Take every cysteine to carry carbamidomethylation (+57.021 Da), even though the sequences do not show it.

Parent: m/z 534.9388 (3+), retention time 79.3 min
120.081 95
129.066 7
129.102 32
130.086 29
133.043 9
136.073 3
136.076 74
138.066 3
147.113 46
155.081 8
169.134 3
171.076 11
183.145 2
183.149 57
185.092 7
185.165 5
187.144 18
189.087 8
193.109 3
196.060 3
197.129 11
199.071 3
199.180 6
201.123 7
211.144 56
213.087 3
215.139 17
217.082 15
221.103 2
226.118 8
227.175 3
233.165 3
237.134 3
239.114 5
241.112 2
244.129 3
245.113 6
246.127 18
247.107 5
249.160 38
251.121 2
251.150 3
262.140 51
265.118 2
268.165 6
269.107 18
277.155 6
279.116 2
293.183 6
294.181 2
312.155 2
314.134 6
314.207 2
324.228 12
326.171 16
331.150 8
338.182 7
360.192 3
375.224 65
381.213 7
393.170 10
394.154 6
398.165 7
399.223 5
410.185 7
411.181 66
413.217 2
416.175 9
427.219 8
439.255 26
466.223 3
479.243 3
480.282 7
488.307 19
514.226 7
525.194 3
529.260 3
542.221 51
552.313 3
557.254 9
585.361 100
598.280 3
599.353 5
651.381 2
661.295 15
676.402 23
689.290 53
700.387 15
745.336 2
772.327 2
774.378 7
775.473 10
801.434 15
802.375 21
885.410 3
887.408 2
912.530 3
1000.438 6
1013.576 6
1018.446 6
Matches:
#1 CLHMFLTDPIIDK | 99%
Chemical formula: C72H115N17O20S2
Monoisotopic mass: 1601.7946 Da
Precursor error: -0.0 ppm
Matched intensity: 75%
Bond coverage: 10 of 12
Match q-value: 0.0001
Precursor neutral mass: 1601.795 Da
Residues whose order the peaks leave open: C1-H3
Marked peaks: {"147.113": "y1", "262.140": "y2", "375.224": "y3", "488.307": "y4", "585.361": "y5", "293.183": "y5++", "700.387": "y6", "801.434": "y7", "411.181": "b3", "542.221": "b4", "689.290": "b5", "802.375": "b6", "1018.446": "b8", "129.102": "y1-H2O", "130.086": "y1-NH3", "244.129": "y2-H2O", "245.113": "y2-NH3", "393.170": "b3-H2O", "885.410": "b7-H2O", "1000.438": "b8-H2O", "133.043": "a1", "246.127": "a2", "514.226": "a4", "661.295": "a5", "774.378": "a6", "529.260": "precursor-NH3+++", "183.149": "internal PI-CO", "185.092": "internal DP-CO", "187.144": "internal LT-CO", "189.087": "internal TD-CO", "197.129": "internal LT-H2O", "199.071": "internal TD-H2O", "199.180": "internal II-CO", "211.144": "internal PI", "213.087": "internal DP", "215.139": "internal LT", "217.082": "internal TD", "227.175": "internal II", "241.112": "internal HM-CO", "251.121": "internal MF-CO", "251.150": "internal LH", "269.107": "internal HM", "279.116": "internal MF", "314.134": "internal TDP", "324.228": "internal PII", "326.171": "internal DPI", "416.175": "internal HMF", "427.219": "internal LTDP", "439.255": "internal DPII", "120.081": "imm(F)"}
Looks chimeric with: LYTLVTHVPVVSFK (3+), giving b2 277.155, y2 294.181, y3 381.213, y4 480.282, y6 676.402, y7 775.473, y8 912.530, y9 1013.576

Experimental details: Cleavage enzyme: trypsin. Run on Q Exactive.